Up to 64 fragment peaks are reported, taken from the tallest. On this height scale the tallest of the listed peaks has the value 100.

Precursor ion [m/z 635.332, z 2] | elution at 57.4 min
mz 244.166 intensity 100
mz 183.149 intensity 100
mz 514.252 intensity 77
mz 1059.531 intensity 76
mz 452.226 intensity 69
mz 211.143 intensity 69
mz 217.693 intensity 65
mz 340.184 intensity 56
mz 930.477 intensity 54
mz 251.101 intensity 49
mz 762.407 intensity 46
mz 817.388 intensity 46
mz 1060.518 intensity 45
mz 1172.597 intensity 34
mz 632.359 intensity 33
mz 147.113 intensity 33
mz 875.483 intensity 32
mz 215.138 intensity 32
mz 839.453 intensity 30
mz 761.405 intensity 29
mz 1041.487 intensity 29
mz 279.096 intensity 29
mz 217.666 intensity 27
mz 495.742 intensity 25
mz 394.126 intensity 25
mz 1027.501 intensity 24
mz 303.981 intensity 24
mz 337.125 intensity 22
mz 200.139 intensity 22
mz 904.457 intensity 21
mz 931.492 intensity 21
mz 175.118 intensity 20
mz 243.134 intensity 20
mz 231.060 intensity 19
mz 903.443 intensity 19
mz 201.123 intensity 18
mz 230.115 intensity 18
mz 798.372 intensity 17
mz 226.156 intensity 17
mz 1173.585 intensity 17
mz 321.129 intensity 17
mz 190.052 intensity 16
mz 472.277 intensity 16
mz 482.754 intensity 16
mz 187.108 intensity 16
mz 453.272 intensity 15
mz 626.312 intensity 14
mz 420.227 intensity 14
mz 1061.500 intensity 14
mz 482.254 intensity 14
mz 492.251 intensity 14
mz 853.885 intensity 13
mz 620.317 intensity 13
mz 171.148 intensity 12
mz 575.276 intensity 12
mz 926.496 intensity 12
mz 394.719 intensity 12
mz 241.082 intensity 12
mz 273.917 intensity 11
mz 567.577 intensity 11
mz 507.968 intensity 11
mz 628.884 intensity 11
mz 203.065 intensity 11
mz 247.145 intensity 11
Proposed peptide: PLELTEDVEPK
Match probability: 99%
Mods: none
Calculated monoisotopic mass: 1268.6500 Da
Matched intensity: 35%
Bond coverage: 7 of 10
Peak assignments:
  244.166 y_2+
  183.149 a_2+
  1059.531 y_9+
  211.143 b_2+
  340.184 b_3+
  930.477 y_8+
  817.388 y_7+
  1172.597 y_10+
  147.113 y_1+
  798.372 b_7+
  226.156 y_2-H2O+
  472.277 y_4+
  453.272 b_4+

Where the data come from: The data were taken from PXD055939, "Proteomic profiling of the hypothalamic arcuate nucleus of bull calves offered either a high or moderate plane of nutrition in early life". The sample was obtained from Bos taurus. Tissue homogenised with beads, protein extracted and digested with the PreOmics iST kit; peptides in 3% acetonitrile/0.1% formic acid analysed by label-free nanoLC-MS/MS on an M-Class UPLC coupled to a Q Exactive HF-X; MaxQuant/Andromeda search. Sample details: material: hypothalamic arcuate nucleus. Peptides were produced with trypsin as the protease. Fragmentation method: HCD.